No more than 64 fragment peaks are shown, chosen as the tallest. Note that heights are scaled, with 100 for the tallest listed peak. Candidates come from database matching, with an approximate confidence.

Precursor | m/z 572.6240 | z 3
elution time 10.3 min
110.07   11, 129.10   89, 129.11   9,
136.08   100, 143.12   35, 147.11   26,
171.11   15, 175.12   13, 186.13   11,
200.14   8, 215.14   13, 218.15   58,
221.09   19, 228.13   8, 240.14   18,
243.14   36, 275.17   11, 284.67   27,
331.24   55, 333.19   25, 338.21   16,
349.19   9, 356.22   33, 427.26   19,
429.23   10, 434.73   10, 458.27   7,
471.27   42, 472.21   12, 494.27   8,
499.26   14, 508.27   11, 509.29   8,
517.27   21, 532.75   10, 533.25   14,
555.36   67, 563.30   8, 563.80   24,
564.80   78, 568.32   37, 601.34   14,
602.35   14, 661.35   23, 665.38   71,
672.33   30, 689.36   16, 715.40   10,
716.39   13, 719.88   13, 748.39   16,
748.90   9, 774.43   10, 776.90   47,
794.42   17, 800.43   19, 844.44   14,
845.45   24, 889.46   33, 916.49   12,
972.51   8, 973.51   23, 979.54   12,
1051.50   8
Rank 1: YGGPAQYGKEPPPAGAR, 99%
Intensity explained: 32%; Protein: Catalase (DEACI_1296, A0A8S0VWA6); Precursor neutral mass: 1714.850 Da
Peak assignments:
* 129.11 = immonium R
* 136.08 = immonium Y
* 175.12 = y(1)
* 221.09 = b(2)
* 284.67 = y(6)^2
* 333.19 = y(7)^2
* 349.19 = internal YGK
* 471.27 = y(5)
* 499.26 = y(15)^3
* 568.32 = y(6)
* 665.38 = y(7)
* 719.88 = y(14)^2
* 748.39 = y(15)^2
* 776.90 = y(16)^2
* 794.42 = y(8)
* 979.54 = y(10)
* 1051.50 = b(10)

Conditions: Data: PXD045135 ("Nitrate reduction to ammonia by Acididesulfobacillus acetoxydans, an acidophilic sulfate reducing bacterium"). The analysed material came from Acididesulfobacillus acetoxydans. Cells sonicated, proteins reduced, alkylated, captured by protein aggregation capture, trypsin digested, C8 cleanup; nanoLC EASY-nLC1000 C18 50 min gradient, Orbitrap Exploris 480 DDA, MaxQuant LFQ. Recorded for this sample: strain: DSM 29876; material: cells; medium: anoxic basal medium with glycerol and yeast extract; time: mid-exponential phase; treatment: sulfate as electron acceptor (20 mM sulfate). Peptides were produced with trypsin as the protease. MS2 spectra: HCD, acquired on Orbitrap Exploris 480.